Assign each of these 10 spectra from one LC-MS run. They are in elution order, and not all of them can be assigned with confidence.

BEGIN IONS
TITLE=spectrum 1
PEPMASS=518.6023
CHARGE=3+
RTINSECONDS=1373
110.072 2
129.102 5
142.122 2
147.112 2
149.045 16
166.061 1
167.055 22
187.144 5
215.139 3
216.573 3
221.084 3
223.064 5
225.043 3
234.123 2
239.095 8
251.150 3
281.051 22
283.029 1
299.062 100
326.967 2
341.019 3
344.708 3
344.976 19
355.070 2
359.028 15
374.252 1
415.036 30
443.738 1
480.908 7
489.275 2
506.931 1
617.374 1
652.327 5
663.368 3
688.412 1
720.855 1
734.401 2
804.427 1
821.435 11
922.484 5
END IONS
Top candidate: LHDELEEAKDKAR, probability 0.90
Formula: C65H108N20O24
Mass error: +0.3 ppm
Fragment ions: imm H (110.072), b2+ (251.150), y6++ (344.708), y3+ (374.252), y12+++ (480.908), y4+ (489.275), y5+ (617.374), y11++ (652.327), y6+ (688.412), y12++ (720.855)
Looks chimeric with: ITSASSQTLK, charge 2, m/z 518.29; its peaks: y1+ (147.112), b2+ (215.139), y6+ (663.368), y7+ (734.401), y8+ (821.435), y9+ (922.484)

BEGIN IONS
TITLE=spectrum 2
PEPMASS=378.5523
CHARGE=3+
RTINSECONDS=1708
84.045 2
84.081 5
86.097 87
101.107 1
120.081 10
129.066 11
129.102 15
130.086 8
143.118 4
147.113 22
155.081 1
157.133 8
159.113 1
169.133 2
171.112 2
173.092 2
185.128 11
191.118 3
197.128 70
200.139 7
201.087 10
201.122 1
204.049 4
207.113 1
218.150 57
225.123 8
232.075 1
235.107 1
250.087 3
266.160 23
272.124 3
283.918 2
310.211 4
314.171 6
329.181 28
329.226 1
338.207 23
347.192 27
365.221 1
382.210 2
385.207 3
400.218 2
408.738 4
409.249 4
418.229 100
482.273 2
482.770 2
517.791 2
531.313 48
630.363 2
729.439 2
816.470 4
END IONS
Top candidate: VAFSVARAGQK, probability 0.90
Formula: C50H84N16O14
Mass error: -0.2 ppm
Fragment ions: imm Q-NH3 (84.045), imm K-NH3 (84.081), imm K (101.107), imm F (120.081), y1-H2O+ (129.102), y1-NH3+ (130.086), a2+ (143.118), y1+ (147.113), b2+ (171.112), y7++ (365.221), y8++ (408.738), y9++ (482.273), y9++ isotope (482.770), y10++ (517.791), y6+ (630.363), y7+ (729.439), y8+ (816.470)

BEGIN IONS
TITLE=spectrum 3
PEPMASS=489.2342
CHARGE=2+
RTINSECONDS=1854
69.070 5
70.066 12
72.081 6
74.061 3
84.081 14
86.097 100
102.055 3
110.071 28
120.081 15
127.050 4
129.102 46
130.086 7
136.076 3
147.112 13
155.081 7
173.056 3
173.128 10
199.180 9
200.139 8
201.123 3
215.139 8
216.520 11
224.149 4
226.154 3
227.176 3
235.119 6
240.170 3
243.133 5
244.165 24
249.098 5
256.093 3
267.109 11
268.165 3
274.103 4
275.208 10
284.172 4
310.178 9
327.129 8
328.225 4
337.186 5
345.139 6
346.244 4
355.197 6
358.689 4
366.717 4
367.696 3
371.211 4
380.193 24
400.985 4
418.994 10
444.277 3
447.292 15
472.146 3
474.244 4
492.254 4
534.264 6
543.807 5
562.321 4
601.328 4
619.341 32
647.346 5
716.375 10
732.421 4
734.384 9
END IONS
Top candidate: GDVDM[Oxidation]SLPK, probability 0.30; alternatively GDM[Oxidation]DVTVPK, probability 0.25
The fragments do not clearly separate these candidates.
Fragment ions for the leading candidate: imm P (70.066), imm V (72.081), imm K-NH3 (84.081), imm L/I (86.097), y1-H2O+ (129.102), y1-NH3+ (130.086), y1+ (147.112), b2+ (173.056), y2-H2O+ (226.154), y2+ (244.165), y4+ (444.277)
Looks chimeric with: IEHPGLSIGDTAKK, charge 3, m/z 489.27; its peaks: b2+ (243.133), y2+ (275.208), y3+ (346.244), b3+ (380.193), y4+ (447.292), b5+ (534.264), y5+ (562.321), y6+ (619.341), y7+ (732.421), b7+ (734.384)

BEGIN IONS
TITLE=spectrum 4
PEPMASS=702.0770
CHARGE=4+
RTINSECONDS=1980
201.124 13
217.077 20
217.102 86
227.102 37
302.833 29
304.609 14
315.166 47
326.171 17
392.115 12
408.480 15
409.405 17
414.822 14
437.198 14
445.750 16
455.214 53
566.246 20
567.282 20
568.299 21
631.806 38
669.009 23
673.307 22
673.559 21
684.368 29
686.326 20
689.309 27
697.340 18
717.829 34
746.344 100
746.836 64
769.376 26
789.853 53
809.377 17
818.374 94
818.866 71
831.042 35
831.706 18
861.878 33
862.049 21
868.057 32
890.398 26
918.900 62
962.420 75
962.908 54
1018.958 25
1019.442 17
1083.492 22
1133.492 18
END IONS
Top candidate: SVQPEVELSGGSGSGGDEGADESRGASRK, probability 0.99
Formula: C110H181N37O49
Mass error: -0.7 ppm
Fragment ions: int(LS) (201.124), int(PE) (227.102), b3+ (315.166), int(PEV) (326.171), y8++ (445.750), int(PEVE) (455.214), y11++ (567.282), int(PEVEL) (568.299), y12++ (631.806), y13++ (689.309), y14++ (717.829), y15++ (746.344), b7+ (769.376), y16++ (789.853), y17-H2O++ (809.377), y17++ (818.374), y26+++ (831.042), y18++ (861.878), y19++ (890.398), y20++ (918.900), y21++ (962.420), y22++ (1018.958), y23++ (1083.492)

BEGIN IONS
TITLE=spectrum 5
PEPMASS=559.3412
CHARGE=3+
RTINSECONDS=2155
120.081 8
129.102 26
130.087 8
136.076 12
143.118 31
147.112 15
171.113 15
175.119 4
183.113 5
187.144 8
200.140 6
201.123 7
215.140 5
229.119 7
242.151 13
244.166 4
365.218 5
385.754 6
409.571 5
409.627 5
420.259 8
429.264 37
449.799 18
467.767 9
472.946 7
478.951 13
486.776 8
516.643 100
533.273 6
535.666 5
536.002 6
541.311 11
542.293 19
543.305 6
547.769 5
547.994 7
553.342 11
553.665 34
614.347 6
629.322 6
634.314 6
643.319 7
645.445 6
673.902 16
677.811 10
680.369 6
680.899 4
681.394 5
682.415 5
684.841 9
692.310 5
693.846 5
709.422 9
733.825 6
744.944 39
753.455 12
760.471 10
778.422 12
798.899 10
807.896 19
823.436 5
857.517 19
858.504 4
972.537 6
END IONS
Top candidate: AVAAPRPDRLVNRLK, probability 0.90
Formula: C73H130N26O19
Mass error: +0.7 ppm
Fragment ions: y1-H2O+ (129.102), y1-NH3+ (130.087), a2+ (143.118), y1+ (147.112), b2+ (171.113), y3-NH3++ (200.140), b3+ (242.151), y7++ (449.799), b9++ (467.767), y14+++ (535.666), y14+++ isotope (536.002), precursor-H2O+++ (553.342), precursor-NH3+++ (553.665), y11-NH3++ (673.902), y11++ (682.415), y12-NH3++ (709.422), y13-NH3++ (744.944), y13++ (753.455), b8+ (778.422)

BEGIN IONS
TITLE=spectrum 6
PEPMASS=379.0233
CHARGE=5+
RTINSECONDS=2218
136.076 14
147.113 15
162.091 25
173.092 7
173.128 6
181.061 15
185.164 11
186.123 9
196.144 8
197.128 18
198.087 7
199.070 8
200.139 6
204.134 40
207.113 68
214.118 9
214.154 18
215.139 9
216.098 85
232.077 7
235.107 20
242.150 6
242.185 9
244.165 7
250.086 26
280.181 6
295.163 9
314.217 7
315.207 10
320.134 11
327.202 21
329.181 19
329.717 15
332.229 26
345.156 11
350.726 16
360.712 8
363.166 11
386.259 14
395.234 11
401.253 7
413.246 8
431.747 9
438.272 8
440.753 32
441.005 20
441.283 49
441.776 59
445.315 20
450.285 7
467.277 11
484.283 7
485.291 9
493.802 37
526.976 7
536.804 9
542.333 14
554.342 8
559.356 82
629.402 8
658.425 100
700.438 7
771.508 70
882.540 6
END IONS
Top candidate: LEAHIRVPSSTAGRVIGK, probability 0.90
Formula: C82H143N27O24
Mass error: +0.1 ppm
Fragment ions: y1+ (147.113), y2-H2O+ (186.123), y2+ (204.134), a2+ (215.139), y6++ (315.207), y7++ (350.726), b6++ (360.712), y8++ (401.253), y11++ (536.804), y6+ (629.402), y7+ (700.438)
Looks chimeric with: FSQIVNLKGK, charge 3, m/z 378.56; its peaks: b2+ (235.107), y3+ (332.229), b3+ (363.166), y4+ (445.315), y5+ (559.356), y6+ (658.425), y7+ (771.508)

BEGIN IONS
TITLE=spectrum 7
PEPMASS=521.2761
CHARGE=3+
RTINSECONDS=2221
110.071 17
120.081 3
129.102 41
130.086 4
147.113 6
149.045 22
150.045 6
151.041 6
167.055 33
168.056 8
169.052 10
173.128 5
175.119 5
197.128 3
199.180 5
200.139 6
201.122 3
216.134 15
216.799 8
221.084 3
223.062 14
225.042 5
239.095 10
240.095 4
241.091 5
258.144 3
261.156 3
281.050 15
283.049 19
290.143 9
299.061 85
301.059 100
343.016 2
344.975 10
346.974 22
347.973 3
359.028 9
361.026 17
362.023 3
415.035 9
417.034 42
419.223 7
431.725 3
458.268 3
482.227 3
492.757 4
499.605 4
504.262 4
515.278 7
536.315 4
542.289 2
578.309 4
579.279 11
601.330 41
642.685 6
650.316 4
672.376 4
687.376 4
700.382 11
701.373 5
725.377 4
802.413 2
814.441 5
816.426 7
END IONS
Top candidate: ARFEPVHFVASSSK, probability 0.90
Formula: C71H108N20O20
Mass error: +1.0 ppm
Fragment ions: imm H (110.071), imm F (120.081), y1-H2O+ (129.102), y1-NH3+ (130.086), y1+ (147.113), y2-H2O+ (216.134), b7++ (419.223), y8++ (431.725), b8++ (492.757), b4+ (504.262), precursor-H2O+++ (515.278), b9++ (542.289), y6+ (578.309), b6+ (700.382), y7+ (725.377)
Looks chimeric with: MQKEITALAPSTM[Oxidation]K, charge 3, m/z 522.27; its peaks: y4+ (482.227), y5+ (579.279), y6+ (650.316), b7+ (802.413)

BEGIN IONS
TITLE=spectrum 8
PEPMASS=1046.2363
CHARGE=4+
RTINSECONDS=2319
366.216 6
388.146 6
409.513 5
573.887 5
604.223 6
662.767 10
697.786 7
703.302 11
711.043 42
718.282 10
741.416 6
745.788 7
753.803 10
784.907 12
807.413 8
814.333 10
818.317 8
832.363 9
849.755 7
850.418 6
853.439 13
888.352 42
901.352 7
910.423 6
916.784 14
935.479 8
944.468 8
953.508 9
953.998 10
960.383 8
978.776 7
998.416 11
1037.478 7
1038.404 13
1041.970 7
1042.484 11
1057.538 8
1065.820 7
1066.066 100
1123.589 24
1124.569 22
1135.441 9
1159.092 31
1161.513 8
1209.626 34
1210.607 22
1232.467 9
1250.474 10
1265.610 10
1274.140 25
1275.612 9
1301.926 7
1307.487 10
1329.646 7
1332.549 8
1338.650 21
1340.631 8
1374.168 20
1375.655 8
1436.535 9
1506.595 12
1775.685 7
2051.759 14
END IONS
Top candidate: EMQDKAESESDGQAEETADPQSLHSGRSPAPVQTATTAPK, probability 0.90
Formula: C170H273N51O70S
Mass error: +1.7 ppm
Fragment ions: int(SDGQ) (388.146), b6+ (703.302), y21+++ (711.043), b13++ (718.282), y15++ (741.416), b14++ (753.803), y16++ (784.907), b7-H2O+ (814.333), b15++ (818.317), b7+ (832.363), y25+++ (849.755), y17++ (853.439), b8-H2O+ (901.352), y19++ (953.508), b18-NH3++ (960.383), precursor-NH3++++ (1041.970), y21-NH3++ (1057.538), y21++ (1066.066), y22++ (1123.589), b10+ (1135.441), y23++ (1159.092), y24++ (1209.626), b11-H2O+ (1232.467), b11+ (1250.474), y25-NH3++ (1265.610), y25++ (1274.140), b12+ (1307.487), y26-H2O++ (1329.646), y26++ (1338.650), y27++ (1374.168), b14+ (1506.595), b19+ (2051.759)

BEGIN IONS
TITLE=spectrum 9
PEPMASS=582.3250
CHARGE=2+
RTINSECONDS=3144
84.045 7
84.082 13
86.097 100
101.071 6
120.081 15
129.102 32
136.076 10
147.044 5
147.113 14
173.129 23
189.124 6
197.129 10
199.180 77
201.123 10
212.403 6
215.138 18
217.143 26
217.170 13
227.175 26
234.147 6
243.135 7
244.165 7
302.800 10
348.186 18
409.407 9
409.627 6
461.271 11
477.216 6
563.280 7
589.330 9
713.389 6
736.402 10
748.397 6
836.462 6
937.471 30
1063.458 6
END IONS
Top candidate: LLSNFQINSK, probability 0.99
Formula: C52H86N14O16
Mass error: +0.7 ppm
Fragment ions: imm Q-NH3 (84.045), imm K-NH3 (84.082), imm L/I (86.097), imm Q (101.071), imm F (120.081), y1-H2O+ (129.102), y1+ (147.113), int(LS-CO) (173.129), a2+ (199.180), int(LS) (201.123), b2+ (227.175), y2+ (234.147), y3+ (348.186), y4+ (461.271), y5+ (589.330), y6+ (736.402), y8+ (937.471)

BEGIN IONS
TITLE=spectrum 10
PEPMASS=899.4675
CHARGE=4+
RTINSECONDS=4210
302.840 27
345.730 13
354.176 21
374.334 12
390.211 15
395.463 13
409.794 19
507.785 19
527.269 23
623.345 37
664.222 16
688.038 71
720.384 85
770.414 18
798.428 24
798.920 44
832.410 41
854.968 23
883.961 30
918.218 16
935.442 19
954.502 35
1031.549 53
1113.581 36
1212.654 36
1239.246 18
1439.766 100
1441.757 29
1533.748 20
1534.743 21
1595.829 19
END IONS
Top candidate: LEGEFKQPIAVSSM[Oxidation]PQQIGVPTSSLTQVVHSAGR, probability 0.90
Formula: C156H256N44O51S
Mass error: -2.9 ppm
Fragment ions: int(PQQ) (354.176), y4+ (390.211), y5+ (527.269), int(PQQIGV) (623.345), y20+++ (688.038), y14++ (720.384), y16++ (798.428), b7+ (832.410), y17++ (854.968), b17-NH3++ (935.442), y9+ (954.502), y20++ (1031.549), b10+ (1113.581), b11+ (1212.654), y14+ (1439.766), b14+ (1533.748), b14+ isotope (1534.743), y16+ (1595.829)

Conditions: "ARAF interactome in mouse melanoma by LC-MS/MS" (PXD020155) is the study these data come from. The sample under study is from Mus musculus. Sample conditions: strain: NRAS-mutated mouse melanoma cells; material: cultured melanoma cells; medium: HAM F-12 with 10% fetal bovine serum; extract: anti-ARAF immunoprecipitation, on-bead tryptic digest. Proteolysis was carried out with trypsin. Setup: Q Exactive HF-X, HCD.